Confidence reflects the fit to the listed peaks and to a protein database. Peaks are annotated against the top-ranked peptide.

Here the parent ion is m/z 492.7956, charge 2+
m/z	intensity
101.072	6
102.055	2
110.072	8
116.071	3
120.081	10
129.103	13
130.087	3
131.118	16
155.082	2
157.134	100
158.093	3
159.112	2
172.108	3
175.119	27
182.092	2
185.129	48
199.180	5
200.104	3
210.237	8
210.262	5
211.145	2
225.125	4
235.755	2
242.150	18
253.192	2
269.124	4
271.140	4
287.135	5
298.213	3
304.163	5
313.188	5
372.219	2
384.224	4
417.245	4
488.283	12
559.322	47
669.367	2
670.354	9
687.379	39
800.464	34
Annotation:
175.119 → y1
304.163 → y2
417.245 → y3
488.283 → y4
559.322 → y5
687.379 → y6
800.464 → y7
185.129 → b2
298.213 → b3
158.093 → y1-NH3
287.135 → y2-NH3
669.367 → y6-H2O
670.354 → y6-NH3
157.134 → a2
172.108 → internal QA-CO
200.104 → internal QA
242.150 → internal IQ
271.140 → internal QAA
313.188 → internal IQA
384.224 → internal IQAA
101.072 → Q immonium
102.055 → E immonium
Possible peptides:
1. AIIQAAIER 0.99
PTMs: none; Elemental formula: C43H77N13O13; Theoretical neutral mass: 983.5764 Da; Mass error: +0.3 ppm; Matched intensity: 80%; Bond coverage: 7 of 8; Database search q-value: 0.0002; Species: Cupriavidus necator; Stretches of unproven order: A1-I2

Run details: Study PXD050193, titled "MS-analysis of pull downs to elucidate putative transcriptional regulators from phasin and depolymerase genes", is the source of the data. The specimen is from Cupriavidus necator H16. Digestion protease: trypsin. Instrument | Q Exactive HF. Charge deconvolution was applied to those fragments whose charge was readable.